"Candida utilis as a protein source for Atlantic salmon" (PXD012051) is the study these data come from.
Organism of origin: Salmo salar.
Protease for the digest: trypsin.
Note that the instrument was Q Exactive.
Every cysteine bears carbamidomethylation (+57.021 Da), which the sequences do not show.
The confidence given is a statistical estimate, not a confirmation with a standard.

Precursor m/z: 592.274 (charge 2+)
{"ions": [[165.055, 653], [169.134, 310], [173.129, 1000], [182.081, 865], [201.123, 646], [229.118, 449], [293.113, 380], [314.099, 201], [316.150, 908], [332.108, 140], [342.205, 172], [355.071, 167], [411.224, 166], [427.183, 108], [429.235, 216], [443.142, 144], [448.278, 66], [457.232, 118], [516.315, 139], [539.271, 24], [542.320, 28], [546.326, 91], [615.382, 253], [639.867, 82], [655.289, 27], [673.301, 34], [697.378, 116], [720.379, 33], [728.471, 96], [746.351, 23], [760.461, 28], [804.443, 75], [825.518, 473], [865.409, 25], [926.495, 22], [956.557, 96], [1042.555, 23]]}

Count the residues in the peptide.
The peptide is 10 residues long.

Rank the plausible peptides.
SIDLLDDTEY
Confidence: high

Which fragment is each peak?
a2 = 173.13; y1 = 182.08; b2 = 201.12; internal ID = 229.12; y2-H2O = 293.11; internal DDT-H2O = 314.10; b3 = 316.15; internal DDT = 332.11; internal IDL = 342.21; b4-H2O = 411.22; b4 = 429.24; internal DLLD = 457.23; b5 = 542.32